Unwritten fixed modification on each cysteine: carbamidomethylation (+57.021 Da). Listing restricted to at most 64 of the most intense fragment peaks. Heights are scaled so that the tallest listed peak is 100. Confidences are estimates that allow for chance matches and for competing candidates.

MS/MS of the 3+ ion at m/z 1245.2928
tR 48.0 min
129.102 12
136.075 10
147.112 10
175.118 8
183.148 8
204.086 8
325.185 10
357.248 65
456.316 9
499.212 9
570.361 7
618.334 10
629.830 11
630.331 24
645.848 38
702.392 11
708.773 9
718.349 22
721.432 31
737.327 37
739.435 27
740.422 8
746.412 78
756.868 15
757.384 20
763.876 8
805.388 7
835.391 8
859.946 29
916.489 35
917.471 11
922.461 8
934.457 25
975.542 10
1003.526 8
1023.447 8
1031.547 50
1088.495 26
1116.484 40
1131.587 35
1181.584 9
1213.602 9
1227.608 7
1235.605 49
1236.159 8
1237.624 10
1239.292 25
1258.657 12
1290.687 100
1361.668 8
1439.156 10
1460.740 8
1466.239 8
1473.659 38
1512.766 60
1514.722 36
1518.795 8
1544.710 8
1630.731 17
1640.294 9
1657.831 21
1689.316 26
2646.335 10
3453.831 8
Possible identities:
1. LRGQYQGLSQDPNSLSNLDQDLPNNMIHQVPIK isolated at M+1	uncertain
2. LRGQYQGLSQDPNSLSNLDQ(deam)DLPNNMIHQVPIK	outside chance
3. LRGQYQGLSQDPNSLSN(deam)LDQDLPNNMIHQVPIK	outside chance
Protein: UDP-glucose:glycoprotein glucosyltransferase 1 (UGGT1, Q9NYU2); Residues: 1434-1466; Organism: Homo sapiens; Measured neutral mass: 3732.857 Da (M+1 peak)
Peak identities (best match): y1-H2O at 129.10 | imm Y at 136.08 | y1 at 147.11 | internal-LPN at 325.19 | y3 at 357.25 | y4 at 456.32 | b5 at 618.33 | y11²⁺ at 645.85 | y12²⁺ at 702.39 | y6 at 721.43 | b14-H2O²⁺ at 763.88 | b8 at 916.49 | b9 at 1003.53 | b10 at 1131.59 | y22-NH3²⁺ at 1235.61 | precursor-NH3³⁺ at 1239.29 | y11 at 1290.69 | y13 at 1518.80 | b15 at 1657.83

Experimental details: Sample organism: Homo sapiens. The proteins had been digested by trypsin. Acquired with HCD fragmentation.